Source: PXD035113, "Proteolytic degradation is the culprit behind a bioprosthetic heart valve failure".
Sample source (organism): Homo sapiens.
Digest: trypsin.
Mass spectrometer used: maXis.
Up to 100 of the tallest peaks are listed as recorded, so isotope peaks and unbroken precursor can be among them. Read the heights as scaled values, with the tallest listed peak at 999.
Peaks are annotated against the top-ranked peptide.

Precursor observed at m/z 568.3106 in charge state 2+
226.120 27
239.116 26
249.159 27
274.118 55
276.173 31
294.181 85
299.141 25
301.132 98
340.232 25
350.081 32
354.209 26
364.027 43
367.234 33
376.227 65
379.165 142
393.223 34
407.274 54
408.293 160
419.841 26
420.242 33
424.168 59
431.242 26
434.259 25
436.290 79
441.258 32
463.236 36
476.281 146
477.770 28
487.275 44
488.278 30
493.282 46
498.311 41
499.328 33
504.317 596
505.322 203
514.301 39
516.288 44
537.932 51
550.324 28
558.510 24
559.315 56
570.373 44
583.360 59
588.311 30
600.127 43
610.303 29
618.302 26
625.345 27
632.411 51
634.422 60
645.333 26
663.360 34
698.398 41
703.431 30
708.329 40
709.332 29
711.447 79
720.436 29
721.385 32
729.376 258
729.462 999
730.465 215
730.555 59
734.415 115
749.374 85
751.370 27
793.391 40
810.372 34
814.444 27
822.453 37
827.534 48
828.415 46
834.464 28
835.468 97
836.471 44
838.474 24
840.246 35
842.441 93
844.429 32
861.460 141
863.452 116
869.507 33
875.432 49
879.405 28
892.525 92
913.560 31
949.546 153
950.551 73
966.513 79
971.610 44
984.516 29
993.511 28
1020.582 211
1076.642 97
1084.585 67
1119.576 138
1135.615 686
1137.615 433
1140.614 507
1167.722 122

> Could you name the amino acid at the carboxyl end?
K = lysine.

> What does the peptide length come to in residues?
Residues: 10.

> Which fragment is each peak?
294.181 = y2+, 504.317 = y4+, 632.411 = y5+, 729.462 = y6+, 892.525 = y7+, 949.546 = y8+, 1020.582 = y9+, 842.441 = b8+, 814.444 = a8+, 1135.615 = precursor+, 436.290 = internal PKPI, 583.360 = internal PKPIF, 505.322 = y4+ iso1, 730.465 = y6+ iso1, 950.551 = y8+ iso1

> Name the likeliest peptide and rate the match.
DAGYPKPIFK
Est. probability: 99%
Next best: none found

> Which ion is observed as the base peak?
That peak, m/z 729.462, is y6+: the last 6 residues (PKPIFK), charge 1+.

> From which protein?
Proteoglycan 4 (PRG4, Q92954), residues 1225 to 1234.

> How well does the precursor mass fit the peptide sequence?
theoretical_mz=568.3109; error=-0.6 ppm.